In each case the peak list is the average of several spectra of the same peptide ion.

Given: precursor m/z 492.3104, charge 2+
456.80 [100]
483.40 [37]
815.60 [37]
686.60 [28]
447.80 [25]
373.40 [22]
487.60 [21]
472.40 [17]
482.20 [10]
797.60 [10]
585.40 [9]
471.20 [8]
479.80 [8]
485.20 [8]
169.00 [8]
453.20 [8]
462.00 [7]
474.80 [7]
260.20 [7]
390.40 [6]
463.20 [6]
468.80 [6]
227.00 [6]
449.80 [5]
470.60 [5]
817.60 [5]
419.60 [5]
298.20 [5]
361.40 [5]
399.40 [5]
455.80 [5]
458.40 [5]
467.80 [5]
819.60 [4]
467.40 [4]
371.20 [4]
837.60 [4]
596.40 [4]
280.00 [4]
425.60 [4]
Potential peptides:
* APETLVIIK | 99%
Mods: none
Theoretical neutral mass: 982.6063 Da
Bonds covered: 8 of 8
Order taken from the database: none
Assigned peaks:
456.80 [100] (y8 2+)
483.40 [37] (precursor-H2O 2+)
815.60 [37] (y7)
686.60 [28] (y6)
447.80 [25] (y8-H2O 2+)
373.40 [22] (y3)
487.60 [21] (?)
472.40 [17] (y4)
482.20 [10] (?)
797.60 [10] (y7-H2O)
585.40 [9] (y5)
471.20 [8] (?)
479.80 [8] (?)
485.20 [8] (?)
169.00 [8] (b2)
453.20 [8] (?)
462.00 [7] (?)
474.80 [7] (?)
260.20 [7] (y2)
390.40 [6] (?)
463.20 [6] (?)
468.80 [6] (?)
227.00 [6] (?)
449.80 [5] (?)
470.60 [5] (?)
817.60 [5] (?)
419.60 [5] (?)
298.20 [5] (b3)
361.40 [5] (?)
399.40 [5] (?)
455.80 [5] (?)
458.40 [5] (?)
467.80 [5] (?)
819.60 [4] (b8-H2O)
467.40 [4] (?)
371.20 [4] (a4)
837.60 [4] (b8)
596.40 [4] (?)
280.00 [4] (?)
425.60 [4] (?)

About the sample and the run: Biological source: Danio rerio. Fragmentation technique: CID. Fragment tolerance: 0.5 m/z.